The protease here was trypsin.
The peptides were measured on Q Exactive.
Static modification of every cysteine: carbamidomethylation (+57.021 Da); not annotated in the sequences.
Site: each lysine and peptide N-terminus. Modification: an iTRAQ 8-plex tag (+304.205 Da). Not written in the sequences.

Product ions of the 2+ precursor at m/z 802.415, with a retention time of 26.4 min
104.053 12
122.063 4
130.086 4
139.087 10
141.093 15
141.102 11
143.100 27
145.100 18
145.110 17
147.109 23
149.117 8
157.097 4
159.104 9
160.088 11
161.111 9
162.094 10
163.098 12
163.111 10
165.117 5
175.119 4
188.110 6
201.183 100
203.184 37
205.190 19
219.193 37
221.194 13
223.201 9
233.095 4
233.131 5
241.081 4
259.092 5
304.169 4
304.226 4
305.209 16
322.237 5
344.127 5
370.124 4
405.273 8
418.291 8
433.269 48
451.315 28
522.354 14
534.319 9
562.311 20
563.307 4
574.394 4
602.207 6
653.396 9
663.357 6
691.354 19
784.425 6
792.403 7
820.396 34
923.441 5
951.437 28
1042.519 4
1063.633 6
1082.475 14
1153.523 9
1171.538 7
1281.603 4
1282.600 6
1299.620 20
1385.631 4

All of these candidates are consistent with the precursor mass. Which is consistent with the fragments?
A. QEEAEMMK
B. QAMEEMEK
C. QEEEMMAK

C. b and y ions with a match: 6 for A, 3 for B and 12 for C.

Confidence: 99%
Assignments:
451.315: y1 +K
522.354: y2 +A
653.396: y3 +M
784.425: y4 +M
1042.519: y6 +EE
433.269: b1 +Q
562.311: b2 +E
691.354: b3 +E
820.396: b4 +E
951.437: b5 +M
1082.475: b6 +M
1153.523: b7 +A
405.273: a1
534.319: a2
663.357: a3
792.403: a4
923.441: a5
104.053: imm. M
305.209: intact tag